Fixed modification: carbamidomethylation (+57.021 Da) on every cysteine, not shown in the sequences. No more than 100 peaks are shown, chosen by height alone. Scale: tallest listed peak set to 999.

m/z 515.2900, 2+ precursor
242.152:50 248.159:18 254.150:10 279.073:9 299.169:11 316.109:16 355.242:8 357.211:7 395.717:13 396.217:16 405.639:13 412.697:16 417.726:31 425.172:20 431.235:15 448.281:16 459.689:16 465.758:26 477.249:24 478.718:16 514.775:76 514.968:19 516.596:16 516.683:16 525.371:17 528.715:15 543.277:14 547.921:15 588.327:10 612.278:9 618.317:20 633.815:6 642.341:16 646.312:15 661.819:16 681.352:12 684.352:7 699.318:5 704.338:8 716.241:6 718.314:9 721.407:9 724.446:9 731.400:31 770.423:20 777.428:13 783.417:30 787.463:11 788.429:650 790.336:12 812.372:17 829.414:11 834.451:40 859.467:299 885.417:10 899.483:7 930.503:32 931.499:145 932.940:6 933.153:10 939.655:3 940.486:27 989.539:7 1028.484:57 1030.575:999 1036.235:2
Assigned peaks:
477.249: y4
788.429: y6 +PK[+86.0368]
859.467: y7 +A
930.503: y8 +A
465.758: y8^2
242.152: b3 +VAA
Assignment: VAAPK[+86.0368]AVCK (confidence 85%)
Mods: hydroxyisobutyrylation on K5
Molecular formula: C45H80N12O13S
Calculated monoisotopic mass: 1028.5689 Da
Matched intensity: 34%
Cleavages seen: 4 of 8
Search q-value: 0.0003
From protein: Acyl-CoA dehydrogenase family member 11 (Acad11, Q80XL6)
Position in protein: 711-719
Taxon: Mus musculus

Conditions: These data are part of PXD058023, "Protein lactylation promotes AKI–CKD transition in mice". Taxon: Mus musculus. The sample: material: kidney. The protease here was trypsin. Mass spectrometer used: timsTOF Pro. The software merged each recognised isotope cluster into one peak at charge 1.